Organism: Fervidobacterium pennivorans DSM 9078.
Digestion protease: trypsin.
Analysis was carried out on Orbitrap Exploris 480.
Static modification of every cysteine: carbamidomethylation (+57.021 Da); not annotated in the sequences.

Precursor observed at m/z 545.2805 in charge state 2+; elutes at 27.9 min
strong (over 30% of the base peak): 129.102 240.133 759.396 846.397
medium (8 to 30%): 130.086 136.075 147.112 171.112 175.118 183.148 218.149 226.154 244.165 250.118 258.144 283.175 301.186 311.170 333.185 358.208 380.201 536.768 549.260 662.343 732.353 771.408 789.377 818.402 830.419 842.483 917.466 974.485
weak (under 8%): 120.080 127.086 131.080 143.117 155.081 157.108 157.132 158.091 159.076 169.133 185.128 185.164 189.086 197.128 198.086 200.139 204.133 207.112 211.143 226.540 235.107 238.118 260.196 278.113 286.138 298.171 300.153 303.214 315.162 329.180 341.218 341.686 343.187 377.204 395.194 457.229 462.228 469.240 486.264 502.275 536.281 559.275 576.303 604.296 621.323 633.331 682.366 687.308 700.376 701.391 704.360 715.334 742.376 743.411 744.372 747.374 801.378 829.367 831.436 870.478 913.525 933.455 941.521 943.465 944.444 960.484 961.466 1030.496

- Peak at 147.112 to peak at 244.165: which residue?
  A difference of 97.053 is observed; it matches proline (P), residue mass 97.053.

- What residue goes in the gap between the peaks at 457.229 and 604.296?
  They sit 147.067 apart, and that matches phenylalanine (F) (residue mass 147.068).

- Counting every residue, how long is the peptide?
  A total of 9 residues.

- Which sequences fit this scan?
  RWNFQGGPK
P(correct): 0.99

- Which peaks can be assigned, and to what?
  147.11 y1 +K, 244.17 y2 +P, 301.19 y3 +G, 358.21 y4 +G, 486.26 y5 +Q, 633.33 y6 +F, 747.37 y7 +N, 933.46 y8 +W, 343.19 b2 +RW, 457.23 b3 +N, 604.30 b4 +F, 732.35 b5 +Q, 789.38 b6 +G, 395.19 b6²⁺, 846.40 b7 +G, 129.10 y1-H2O, 130.09 y1-NH3, 226.15 y2-H2O, 283.18 y3-H2O, 469.24 y5-NH3, 715.33 b5-NH3, 829.37 b7-NH3, 576.30 a4, 704.36 a5, 818.40 a7, 536.28 p-H2O²⁺, 536.77 p-NH3²⁺, 120.08 Imm-F
Likely interfering peptide: LGSAPLSEGTR (2+), giving 171.11 b2, 175.12 y1, 258.14 b3, 329.18 b4, 333.19 y3, 462.23 y4, 549.26 y5, 662.34 y6, 759.40 y7, 917.47 y9, 974.49 y10